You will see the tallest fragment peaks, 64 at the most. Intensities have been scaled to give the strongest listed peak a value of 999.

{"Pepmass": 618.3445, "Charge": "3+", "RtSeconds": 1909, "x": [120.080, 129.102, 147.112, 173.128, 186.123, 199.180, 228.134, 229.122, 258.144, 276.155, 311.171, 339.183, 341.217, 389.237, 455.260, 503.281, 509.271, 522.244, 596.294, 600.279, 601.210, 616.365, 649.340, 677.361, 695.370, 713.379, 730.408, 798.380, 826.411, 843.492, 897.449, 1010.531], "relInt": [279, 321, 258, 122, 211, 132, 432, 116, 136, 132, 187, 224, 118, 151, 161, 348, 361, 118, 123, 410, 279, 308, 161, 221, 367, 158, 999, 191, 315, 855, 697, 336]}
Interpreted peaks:
y1 +K 147.11
y2 +E 276.16
y3 +L 389.24
y4 +N 503.28
y5 +L 616.37
y6 +N 730.41
y7 +L 843.49
b5 509.27
b7 +VS 695.37
b8 +M 826.41
b9 +A 897.45
b10 +I 1010.53
y1-H2O 129.10
y2-H2O 258.14
y6-NH3 713.38
b7-H2O 677.36
internal LN 228.13
internal PNV 311.17
internal ILN 341.22
internal LNLN 455.26
internal PNVSMA 600.28
Ranking:
  VPTPNVSMAILNLNLEK	very high, 98%
Modifications: none | Monoisotopic mass: 1852.0128 Da | Mass error: -0.6 ppm | Bonds covered: 11 of 16 | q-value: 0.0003 | Residues whose order the peaks leave open: V1-N5, V6-S7

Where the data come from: Metaproteomic analysis of biological traces recovered from historical garments to identify proteins from humans, microbes and other organisms. Thirteen textile samples were analysed. The digest was prepared with trypsin. Mass spectrometer: Orbitrap Astral.